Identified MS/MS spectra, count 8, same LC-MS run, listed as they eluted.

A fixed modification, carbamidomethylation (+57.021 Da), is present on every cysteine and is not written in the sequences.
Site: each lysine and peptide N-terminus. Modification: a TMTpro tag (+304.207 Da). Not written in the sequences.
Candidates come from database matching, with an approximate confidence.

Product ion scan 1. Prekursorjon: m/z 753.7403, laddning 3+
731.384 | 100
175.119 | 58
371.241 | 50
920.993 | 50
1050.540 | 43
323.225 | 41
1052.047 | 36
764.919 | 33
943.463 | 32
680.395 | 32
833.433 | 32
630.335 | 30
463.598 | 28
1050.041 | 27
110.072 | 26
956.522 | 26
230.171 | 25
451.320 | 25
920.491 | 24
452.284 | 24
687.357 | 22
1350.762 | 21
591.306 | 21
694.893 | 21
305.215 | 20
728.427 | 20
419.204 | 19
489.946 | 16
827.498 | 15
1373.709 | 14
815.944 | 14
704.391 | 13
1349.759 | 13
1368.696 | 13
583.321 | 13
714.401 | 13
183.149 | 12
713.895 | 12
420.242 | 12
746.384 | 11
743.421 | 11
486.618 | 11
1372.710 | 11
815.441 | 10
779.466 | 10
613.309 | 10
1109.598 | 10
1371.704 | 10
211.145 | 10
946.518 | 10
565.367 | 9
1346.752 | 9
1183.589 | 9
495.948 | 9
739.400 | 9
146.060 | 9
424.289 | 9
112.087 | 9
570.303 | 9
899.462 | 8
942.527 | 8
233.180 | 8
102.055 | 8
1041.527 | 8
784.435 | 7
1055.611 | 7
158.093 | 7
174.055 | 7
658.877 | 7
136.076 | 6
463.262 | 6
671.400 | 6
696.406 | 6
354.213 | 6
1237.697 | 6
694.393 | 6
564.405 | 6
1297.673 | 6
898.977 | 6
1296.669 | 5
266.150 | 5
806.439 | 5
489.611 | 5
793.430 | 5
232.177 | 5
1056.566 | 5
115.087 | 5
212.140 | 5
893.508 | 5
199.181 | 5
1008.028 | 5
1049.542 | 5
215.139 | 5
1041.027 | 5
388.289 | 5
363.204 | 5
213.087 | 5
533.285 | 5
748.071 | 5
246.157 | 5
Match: DGNLELLTRPDTPPW(+3.99)AR (prob. 0.90)
Chemical formula: C93[13C]7H160N26[15N]2O31
Precursor mass error: +0.5 ppm
Stretches of unproven order: G2-N3, L7-R9, P10-D11, P14-W15
Labelled peaks: {"731.384": "y6", "175.119": "y1", "371.241": "int LTR", "920.993": "y16 2+ iso1", "764.919": "b11 2+", "943.463": "y8", "833.433": "b5", "630.335": "y5", "920.491": "y16 2+", "687.357": "b4-NH3", "591.306": "b3", "305.215": "whole tag", "419.204": "y3-NH3", "815.944": "b12 2+ iso1", "704.391": "b4", "714.401": "y12 2+ iso1", "713.895": "y12 2+", "420.242": "b1", "815.441": "b12 2+", "613.309": "y5-NH3", "946.518": "b6", "1183.589": "y10-NH3", "112.087": "immonium R-NH3", "102.055": "immonium E", "158.093": "y1-NH3", "658.877": "b9 2+", "1297.673": "y11-NH3 iso1", "1296.669": "y11-NH3", "806.439": "b12-H2O 2+", "533.285": "y4", "748.071": "precursor-NH3 3+", "246.157": "y2"}

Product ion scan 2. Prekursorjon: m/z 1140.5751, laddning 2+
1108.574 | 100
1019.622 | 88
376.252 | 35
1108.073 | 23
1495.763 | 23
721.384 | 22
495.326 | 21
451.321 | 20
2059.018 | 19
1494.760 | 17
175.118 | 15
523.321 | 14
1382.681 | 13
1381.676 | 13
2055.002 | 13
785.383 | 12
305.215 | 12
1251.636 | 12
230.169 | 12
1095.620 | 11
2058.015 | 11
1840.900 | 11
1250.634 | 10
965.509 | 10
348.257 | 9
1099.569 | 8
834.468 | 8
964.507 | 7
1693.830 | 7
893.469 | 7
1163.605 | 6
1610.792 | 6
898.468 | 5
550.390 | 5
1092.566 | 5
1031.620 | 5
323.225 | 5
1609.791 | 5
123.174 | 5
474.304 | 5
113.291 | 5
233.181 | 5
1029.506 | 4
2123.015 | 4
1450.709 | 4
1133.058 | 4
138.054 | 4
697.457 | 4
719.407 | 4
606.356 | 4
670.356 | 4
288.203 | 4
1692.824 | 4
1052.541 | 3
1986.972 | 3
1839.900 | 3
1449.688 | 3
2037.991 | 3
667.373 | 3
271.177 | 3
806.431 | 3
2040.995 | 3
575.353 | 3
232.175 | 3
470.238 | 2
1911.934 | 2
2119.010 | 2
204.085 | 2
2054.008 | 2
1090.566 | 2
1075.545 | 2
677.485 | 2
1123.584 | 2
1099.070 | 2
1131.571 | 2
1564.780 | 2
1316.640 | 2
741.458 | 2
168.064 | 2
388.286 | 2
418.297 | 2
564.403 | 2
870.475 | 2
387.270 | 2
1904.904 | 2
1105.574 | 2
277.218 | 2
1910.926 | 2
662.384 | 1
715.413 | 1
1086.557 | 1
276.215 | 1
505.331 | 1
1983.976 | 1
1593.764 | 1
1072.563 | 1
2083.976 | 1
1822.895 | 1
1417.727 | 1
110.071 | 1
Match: AFM(+15.99)DIMSAQASSGSTSVLR selected as M+1 (prob. 0.99)
Chemical formula: C89[13C]7H160N24[15N]2O33S2
Stretches of unproven order: none
Labelled peaks: {"1108.574": "precursor-CH4SO 2+ iso1", "376.252": "b1", "1108.073": "precursor-CH4SO 2+", "1495.763": "y15 iso1", "721.384": "b4-CH4SO", "495.326": "a2", "1494.760": "y15", "175.118": "y1", "523.321": "b2", "1382.681": "y14 iso1", "1381.676": "y14", "785.383": "b4", "305.215": "whole tag", "1251.636": "b9-CH4SO", "1840.900": "y18-CH4SO iso1", "1250.634": "y13", "965.509": "b6-CH4SO", "348.257": "a1", "834.468": "b5-CH4SO", "964.507": "y10", "1693.830": "y17-CH4SO iso1", "893.469": "y9", "1163.605": "y12", "1610.792": "y16 iso1", "898.468": "b5", "1092.566": "y11", "1609.791": "y16", "474.304": "y4", "1029.506": "b6", "719.407": "y7", "606.356": "b3-CH4SO", "670.356": "b3", "288.203": "y2", "1692.824": "y17-CH4SO", "1052.541": "b7-CH4SO", "1839.900": "y18-CH4SO", "271.177": "y2-NH3", "806.431": "y8", "575.353": "y5", "1075.545": "y11-NH3", "1123.584": "b8-CH4SO", "870.475": "a5", "387.270": "y3", "662.384": "y6"}

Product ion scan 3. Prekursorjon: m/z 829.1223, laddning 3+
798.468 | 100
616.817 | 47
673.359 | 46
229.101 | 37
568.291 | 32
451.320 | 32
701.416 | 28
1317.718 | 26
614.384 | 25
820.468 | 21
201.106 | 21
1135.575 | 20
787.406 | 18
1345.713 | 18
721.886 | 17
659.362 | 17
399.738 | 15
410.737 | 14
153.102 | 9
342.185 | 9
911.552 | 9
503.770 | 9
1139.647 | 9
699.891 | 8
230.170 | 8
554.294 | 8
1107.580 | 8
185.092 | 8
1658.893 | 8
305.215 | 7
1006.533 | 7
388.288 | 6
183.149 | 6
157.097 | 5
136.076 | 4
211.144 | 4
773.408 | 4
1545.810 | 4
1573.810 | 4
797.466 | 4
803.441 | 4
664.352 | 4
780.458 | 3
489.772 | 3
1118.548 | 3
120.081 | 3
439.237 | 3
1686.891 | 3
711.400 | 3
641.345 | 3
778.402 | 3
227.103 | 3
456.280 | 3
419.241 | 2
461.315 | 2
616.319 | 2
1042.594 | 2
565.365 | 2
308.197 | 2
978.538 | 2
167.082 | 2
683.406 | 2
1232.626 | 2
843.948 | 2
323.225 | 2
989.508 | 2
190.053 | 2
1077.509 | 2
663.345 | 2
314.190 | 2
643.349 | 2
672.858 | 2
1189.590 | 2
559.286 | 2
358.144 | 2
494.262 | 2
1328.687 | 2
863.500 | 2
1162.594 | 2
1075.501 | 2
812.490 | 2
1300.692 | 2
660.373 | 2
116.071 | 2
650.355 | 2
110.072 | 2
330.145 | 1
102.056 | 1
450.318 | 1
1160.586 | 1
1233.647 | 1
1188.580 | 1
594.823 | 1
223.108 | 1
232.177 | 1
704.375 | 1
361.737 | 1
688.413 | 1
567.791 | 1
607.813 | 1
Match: RLMDGEEPLPMLPSYK selected as M+1 (prob. 0.99)
Chemical formula: C99[13C]14H184N22[15N]4O31S2
Stretches of unproven order: L2-D4, G5-E6
Labelled peaks: {"798.468": "y4", "616.817": "b8 2+", "673.359": "b9 2+", "229.101": "int PM", "568.291": "b7 2+", "451.320": "y1", "701.416": "y3", "1317.718": "a9", "614.384": "y2", "820.468": "b4", "201.106": "int PM-CO", "1135.575": "b7", "787.406": "b11 2+", "1345.713": "b9", "721.886": "b10 2+", "399.738": "y4 2+", "410.737": "b4 2+", "342.185": "int LPM", "911.552": "y5", "503.770": "b6 2+", "1139.647": "y7", "1107.580": "a7", "185.092": "int PS", "1658.893": "a12", "305.215": "whole tag", "1006.533": "b6", "183.149": "int PL-CO", "157.097": "int PS-CO", "136.076": "immonium Y", "211.144": "int PL", "1545.810": "a11", "1573.810": "b11", "803.441": "b4-NH3", "664.352": "b9-H2O 2+", "780.458": "y4-H2O", "1118.548": "b7-NH3", "439.237": "int PLPM", "1686.891": "b12", "778.402": "b11-H2O 2+", "227.103": "int EP", "456.280": "y5 2+", "461.315": "b1", "1042.594": "y6", "308.197": "int PLP", "978.538": "a6", "167.082": "int PS-H2O", "683.406": "y3-H2O", "1232.626": "b8", "843.948": "b12 2+", "989.508": "b6-NH3", "559.286": "b7-H2O 2+", "1328.687": "b9-NH3", "102.056": "immonium E", "688.413": "b3-NH3", "607.813": "b8-H2O 2+"}

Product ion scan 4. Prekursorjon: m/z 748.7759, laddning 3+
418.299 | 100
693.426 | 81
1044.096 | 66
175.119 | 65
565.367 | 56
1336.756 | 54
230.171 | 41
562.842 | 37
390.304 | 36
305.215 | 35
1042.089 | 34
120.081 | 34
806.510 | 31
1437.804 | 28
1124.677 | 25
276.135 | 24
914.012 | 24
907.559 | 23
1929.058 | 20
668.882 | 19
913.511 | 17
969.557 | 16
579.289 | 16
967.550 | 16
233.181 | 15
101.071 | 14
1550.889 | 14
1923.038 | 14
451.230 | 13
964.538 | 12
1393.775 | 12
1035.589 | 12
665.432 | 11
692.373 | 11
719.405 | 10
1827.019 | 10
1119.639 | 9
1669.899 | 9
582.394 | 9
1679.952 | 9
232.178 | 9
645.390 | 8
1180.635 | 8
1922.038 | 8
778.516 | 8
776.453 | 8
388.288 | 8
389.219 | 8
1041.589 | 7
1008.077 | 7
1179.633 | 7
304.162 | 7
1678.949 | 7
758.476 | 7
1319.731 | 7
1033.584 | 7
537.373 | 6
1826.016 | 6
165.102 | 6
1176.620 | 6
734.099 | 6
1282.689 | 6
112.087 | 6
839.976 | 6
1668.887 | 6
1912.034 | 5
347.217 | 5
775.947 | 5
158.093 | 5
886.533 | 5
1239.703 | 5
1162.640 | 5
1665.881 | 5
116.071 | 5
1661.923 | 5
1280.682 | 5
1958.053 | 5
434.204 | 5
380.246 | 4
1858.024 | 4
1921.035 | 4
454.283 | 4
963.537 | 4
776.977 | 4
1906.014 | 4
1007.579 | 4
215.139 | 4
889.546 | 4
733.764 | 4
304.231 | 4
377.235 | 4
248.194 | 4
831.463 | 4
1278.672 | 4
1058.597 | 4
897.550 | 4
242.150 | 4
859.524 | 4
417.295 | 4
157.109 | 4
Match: LFQITPDKIQFER selected as M+1 (prob. 0.99)
Chemical formula: C92[13C]14H169N21[15N]4O27
Stretches of unproven order: none
Labelled peaks: {"418.299": "b1", "693.426": "b3", "175.119": "y1", "565.367": "b2", "1336.756": "y8", "562.842": "y6 2+", "390.304": "a1", "305.215": "whole tag", "120.081": "immonium F", "806.510": "b4", "1437.804": "y9", "1124.677": "y6", "276.135": "int FQ", "914.012": "y12 2+ iso1", "907.559": "b5", "668.882": "y8 2+", "913.511": "y12 2+", "579.289": "y4", "101.071": "immonium Q", "1550.889": "y10", "451.230": "y3", "665.432": "a3", "692.373": "y5", "719.405": "y9 2+", "1827.019": "y12 iso1", "1119.639": "b7", "1679.952": "y11 iso1", "645.390": "int PDK", "778.516": "a4", "776.453": "y10 2+ iso1", "389.219": "int FQI", "304.162": "y2", "1678.949": "y11", "758.476": "int PDKI", "1319.731": "y8-NH3", "537.373": "a2", "1826.016": "y12", "112.087": "immonium R-NH3", "839.976": "y11 2+", "775.947": "y10 2+", "158.093": "y1-NH3", "886.533": "int PDKIQ", "1239.703": "y7", "1661.923": "y11-NH3", "434.204": "y3-NH3", "215.139": "int IT", "889.546": "b5-H2O", "831.463": "y11-NH3 2+", "242.150": "int QI", "157.109": "y1-H2O"}

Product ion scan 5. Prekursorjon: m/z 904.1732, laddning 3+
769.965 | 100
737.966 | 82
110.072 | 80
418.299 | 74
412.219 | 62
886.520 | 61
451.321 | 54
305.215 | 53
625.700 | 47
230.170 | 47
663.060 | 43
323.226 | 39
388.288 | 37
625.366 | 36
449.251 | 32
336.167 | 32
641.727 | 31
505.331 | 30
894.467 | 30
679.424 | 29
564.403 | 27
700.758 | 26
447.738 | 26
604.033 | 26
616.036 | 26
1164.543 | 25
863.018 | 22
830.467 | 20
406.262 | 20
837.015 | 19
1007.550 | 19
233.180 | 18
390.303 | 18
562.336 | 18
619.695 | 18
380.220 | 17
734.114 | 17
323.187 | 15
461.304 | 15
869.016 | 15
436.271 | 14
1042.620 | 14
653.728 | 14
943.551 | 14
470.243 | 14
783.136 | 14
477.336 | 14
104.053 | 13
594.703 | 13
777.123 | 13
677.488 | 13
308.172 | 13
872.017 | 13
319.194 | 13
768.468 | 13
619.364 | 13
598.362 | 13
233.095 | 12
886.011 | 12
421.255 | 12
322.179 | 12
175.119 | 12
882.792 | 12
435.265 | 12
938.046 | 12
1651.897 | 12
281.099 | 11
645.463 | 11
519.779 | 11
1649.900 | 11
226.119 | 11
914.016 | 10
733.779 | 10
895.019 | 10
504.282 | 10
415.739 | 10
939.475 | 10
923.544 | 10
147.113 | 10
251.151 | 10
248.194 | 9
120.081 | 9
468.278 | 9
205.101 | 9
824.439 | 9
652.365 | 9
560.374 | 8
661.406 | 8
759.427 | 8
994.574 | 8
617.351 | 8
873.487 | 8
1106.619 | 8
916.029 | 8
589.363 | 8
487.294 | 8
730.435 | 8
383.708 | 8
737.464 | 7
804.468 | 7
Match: TVM(+15.99)NGALVKPTHIIVETMM selected as M+1 (prob. 0.90)
Chemical formula: C107[13C]14H207N25[15N]4O33S3
Stretches of unproven order: N4-A6, P10-T11, H12-T17
Labelled peaks: {"769.965": "b9 2+", "110.072": "immonium H", "305.215": "whole tag", "505.331": "b2", "894.467": "b6", "830.467": "b6-CH4SO", "406.262": "b1", "1007.550": "b7", "869.016": "b11 2+", "1042.620": "b8-CH4SO", "943.551": "b7-CH4SO", "477.336": "a2", "104.053": "immonium M", "281.099": "y2", "652.365": "b3", "759.427": "b5-CH4SO", "1106.619": "b8"}

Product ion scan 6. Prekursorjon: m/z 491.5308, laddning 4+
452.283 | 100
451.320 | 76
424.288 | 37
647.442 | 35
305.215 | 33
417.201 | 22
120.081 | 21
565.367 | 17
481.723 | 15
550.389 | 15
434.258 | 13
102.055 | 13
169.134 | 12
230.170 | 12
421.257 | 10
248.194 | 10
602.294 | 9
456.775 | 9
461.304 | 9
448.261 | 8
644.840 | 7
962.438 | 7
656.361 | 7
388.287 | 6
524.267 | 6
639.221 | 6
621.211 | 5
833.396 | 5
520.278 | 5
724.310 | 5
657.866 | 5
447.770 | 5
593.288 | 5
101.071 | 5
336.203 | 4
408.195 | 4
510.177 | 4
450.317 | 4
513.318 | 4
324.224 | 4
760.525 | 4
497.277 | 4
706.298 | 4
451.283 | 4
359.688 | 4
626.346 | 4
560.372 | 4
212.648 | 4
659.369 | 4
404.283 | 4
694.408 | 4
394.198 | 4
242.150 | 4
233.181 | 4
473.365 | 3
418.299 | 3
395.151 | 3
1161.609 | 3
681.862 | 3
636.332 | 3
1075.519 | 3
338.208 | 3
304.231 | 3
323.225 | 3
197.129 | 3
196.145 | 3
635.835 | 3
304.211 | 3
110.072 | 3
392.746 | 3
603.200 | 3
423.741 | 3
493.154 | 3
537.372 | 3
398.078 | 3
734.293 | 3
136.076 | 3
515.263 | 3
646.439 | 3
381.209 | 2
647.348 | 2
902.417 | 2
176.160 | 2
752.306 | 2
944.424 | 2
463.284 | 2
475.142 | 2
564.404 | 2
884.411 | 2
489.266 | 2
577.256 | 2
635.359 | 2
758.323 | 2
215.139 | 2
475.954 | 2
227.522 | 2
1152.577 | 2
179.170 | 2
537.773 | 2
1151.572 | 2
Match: FIEDELQIPVK with an aluminium ion in place of three protons (+23.958 Da); the site is not settled (prob. 0.90)
Labelled peaks: {"452.283": "b1", "451.320": "y1", "424.288": "a1", "647.442": "y3", "305.215": "whole tag", "120.081": "immonium F", "565.367": "b2", "550.389": "y2", "102.055": "immonium E", "169.134": "int PV-CO", "962.438": "b5", "833.396": "b4", "101.071": "immonium Q", "510.177": "int D(+23.96)ELQ", "324.224": "y3 2+", "760.525": "y4", "626.346": "y8-H2O 2+", "694.408": "b3", "242.150": "int LQ", "1075.519": "b6", "197.129": "int PV", "537.372": "a2", "398.078": "int ED(+23.96)E", "944.424": "b5-H2O"}

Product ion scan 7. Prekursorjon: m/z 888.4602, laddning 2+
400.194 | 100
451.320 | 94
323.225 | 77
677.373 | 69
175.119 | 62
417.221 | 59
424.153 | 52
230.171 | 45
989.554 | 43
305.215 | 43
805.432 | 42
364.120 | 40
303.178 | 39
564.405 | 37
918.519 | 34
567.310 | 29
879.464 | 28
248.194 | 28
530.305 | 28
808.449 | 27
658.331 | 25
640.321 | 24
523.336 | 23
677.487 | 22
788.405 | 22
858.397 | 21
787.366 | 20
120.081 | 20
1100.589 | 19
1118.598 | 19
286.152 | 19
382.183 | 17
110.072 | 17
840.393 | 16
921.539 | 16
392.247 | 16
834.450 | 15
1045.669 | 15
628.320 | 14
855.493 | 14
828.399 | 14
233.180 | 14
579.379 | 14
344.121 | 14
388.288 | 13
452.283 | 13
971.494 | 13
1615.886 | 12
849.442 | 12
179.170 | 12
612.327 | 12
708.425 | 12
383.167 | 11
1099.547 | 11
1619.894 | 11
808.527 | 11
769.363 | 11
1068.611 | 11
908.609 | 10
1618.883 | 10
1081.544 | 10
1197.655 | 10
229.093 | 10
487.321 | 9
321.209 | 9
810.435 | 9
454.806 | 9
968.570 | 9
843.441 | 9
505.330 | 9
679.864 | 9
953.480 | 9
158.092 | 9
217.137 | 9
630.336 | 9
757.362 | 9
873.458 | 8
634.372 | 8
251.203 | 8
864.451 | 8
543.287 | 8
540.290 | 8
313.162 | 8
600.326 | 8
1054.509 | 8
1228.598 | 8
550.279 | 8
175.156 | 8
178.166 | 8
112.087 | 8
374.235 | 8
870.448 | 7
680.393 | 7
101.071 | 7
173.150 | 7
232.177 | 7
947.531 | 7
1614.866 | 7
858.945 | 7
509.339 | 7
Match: SLEEAIQFINQR with an aluminium ion in place of three protons (+23.958 Da); the site is not settled (prob. 0.90)
Labelled peaks: {"400.194": "y3-NH3", "677.373": "y5", "175.119": "y1", "417.221": "y3", "989.554": "y8", "305.215": "whole tag", "805.432": "y6", "303.178": "y2", "918.519": "y7", "879.464": "precursor-H2O 2+", "530.305": "y4", "658.331": "b3", "640.321": "b3-H2O", "788.405": "y6-NH3", "120.081": "immonium F", "1100.589": "y9-H2O", "1118.598": "y9", "286.152": "y2-NH3", "840.393": "b5-H2O", "392.247": "b1", "971.494": "b6", "1099.547": "b7", "769.363": "b4-H2O", "1081.544": "b7-H2O", "487.321": "b2-H2O", "505.330": "b2", "953.480": "b6-H2O", "158.092": "y1-NH3", "630.336": "a3", "112.087": "immonium R-NH3", "101.071": "immonium Q"}

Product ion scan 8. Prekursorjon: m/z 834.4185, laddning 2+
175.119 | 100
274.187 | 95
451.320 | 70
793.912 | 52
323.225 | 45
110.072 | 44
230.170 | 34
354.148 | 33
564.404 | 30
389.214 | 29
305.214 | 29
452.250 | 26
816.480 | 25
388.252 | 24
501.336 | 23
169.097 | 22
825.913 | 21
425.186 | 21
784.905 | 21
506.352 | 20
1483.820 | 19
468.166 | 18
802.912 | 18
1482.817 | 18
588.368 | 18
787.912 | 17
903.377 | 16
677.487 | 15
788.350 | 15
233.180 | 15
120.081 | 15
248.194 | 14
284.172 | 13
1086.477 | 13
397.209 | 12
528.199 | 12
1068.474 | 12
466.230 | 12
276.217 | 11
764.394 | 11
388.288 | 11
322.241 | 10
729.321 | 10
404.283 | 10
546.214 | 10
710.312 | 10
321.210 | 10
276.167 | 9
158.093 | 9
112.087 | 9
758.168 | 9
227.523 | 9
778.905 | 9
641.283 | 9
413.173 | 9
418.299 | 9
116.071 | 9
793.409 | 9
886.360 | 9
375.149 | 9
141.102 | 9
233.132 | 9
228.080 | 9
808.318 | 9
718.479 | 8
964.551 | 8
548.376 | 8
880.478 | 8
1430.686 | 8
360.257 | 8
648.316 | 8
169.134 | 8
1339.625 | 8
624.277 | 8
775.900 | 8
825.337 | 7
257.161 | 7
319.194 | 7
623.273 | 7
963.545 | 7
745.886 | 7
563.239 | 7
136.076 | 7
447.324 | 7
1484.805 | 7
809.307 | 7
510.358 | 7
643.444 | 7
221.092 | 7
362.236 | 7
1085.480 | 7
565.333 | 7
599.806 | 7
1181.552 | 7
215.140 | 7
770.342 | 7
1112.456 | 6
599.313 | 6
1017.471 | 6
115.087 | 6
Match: M(+15.99)LSLDFLDDVR + an aluminium ion in place of three protons (+23.958 Da) (site open) (prob. 0.90)
Labelled peaks: {"175.119": "y1", "274.187": "y2", "389.214": "y3", "305.214": "whole tag", "452.250": "b1", "816.480": "b5-CH4SO", "501.336": "b2-CH4SO", "588.368": "b3-CH4SO", "903.377": "y7", "788.350": "y6", "120.081": "immonium F", "1086.477": "y9-NH3", "528.199": "y4", "158.093": "y1-NH3", "112.087": "immonium R-NH3", "641.283": "y5", "886.360": "y7-NH3", "964.551": "b6-CH4SO iso1", "880.478": "b5", "257.161": "y2-NH3", "623.273": "y5-H2O", "963.545": "b6-CH4SO", "1085.480": "y9-H2O", "565.333": "b2", "770.342": "y6-H2O"}

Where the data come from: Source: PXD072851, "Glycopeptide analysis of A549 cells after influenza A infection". Host proteins cross-linked to influenza A haemagglutinin were knocked down by siRNA in A549 cells, and the effect on the host proteome and on haemagglutinin glycosylation after infection was measured. Full proteome and glycopeptide-enriched samples were TMT-labelled, pooled and pre-fractionated before LC-MS/MS; these runs are full-proteome fractions of one TMT set. Cells lysed in strong lysis buffer, trypsin digestion, TMT labelling, glycopeptide enrichment with phenylboronic acid beads (glyco proteome), off-line pre-fractionation, nano-LC-MS/MS on Orbitrap (Q Exactive Plus / Exploris 480). Digestion protease: trypsin. Fragmentation | HCD.